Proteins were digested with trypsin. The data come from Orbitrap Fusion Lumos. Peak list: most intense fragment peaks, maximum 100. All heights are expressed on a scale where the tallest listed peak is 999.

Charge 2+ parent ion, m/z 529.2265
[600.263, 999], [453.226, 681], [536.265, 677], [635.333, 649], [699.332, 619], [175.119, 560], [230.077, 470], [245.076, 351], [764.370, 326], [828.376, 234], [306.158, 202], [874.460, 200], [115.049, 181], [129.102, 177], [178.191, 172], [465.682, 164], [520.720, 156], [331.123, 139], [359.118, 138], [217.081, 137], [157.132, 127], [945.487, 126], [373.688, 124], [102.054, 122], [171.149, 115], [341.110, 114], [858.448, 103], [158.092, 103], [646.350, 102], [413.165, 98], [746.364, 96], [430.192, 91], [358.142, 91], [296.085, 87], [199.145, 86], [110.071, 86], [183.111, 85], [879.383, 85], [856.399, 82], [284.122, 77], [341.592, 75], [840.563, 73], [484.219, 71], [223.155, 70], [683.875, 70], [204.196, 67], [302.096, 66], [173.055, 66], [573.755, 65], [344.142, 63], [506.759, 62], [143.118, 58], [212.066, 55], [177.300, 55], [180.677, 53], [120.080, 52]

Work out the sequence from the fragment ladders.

Neutral precursor mass: 1056.438 Da, from m/z 529.2265 at charge 2+.

From a start of water plus a proton (19.018), the y ions read from the C-terminal end:
y1 175.119: +156.101 = R
y2 306.158: +131.039 = M
y3 453.226: +147.068 = F
y4 600.263: +147.037 = M(+15.99)
y5 699.332: +99.069 = V
y6 828.376: +129.044 = E
Subtract the last y ion from the whole peptide (MH+): 229.07 = maybe D + N; order not shown

b series, read from the N-terminus, starting from a proton (1.007):
b? 115.049: +114.042 = possibly N, or G + G
b? 230.077: +115.028 = D
b? 359.118: +129.041 = E

So far the sequence reads <gap 114.042>DEVM[Oxidation]FMR, with masses in place of the unread parts.

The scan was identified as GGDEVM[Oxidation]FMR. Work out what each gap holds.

Gap 114.042 -> GG (114.043)
Whole peptide: calculated 1056.437 Da, measured 1056.438.

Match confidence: confident, 99%
Labelled peaks: y4 (600.26) | y3 (453.23) | y4-CH4SO (536.27) | y5-CH4SO (635.33) | y5 (699.33) | y1 (175.12) | b3 (230.08) | internal DE (245.08) | y6-CH4SO (764.37) | y6 (828.38) | y2 (306.16) | b2 (115.05) | a4 (331.12) | b4 (359.12) | internal DE-CO (217.08) | imm E (102.05) | b4-H2O (341.11) | y1-NH3 (158.09) | internal GDE (302.10) | internal GD (173.06) | internal DEV (344.14) | b3-H2O (212.07) | imm F (120.08)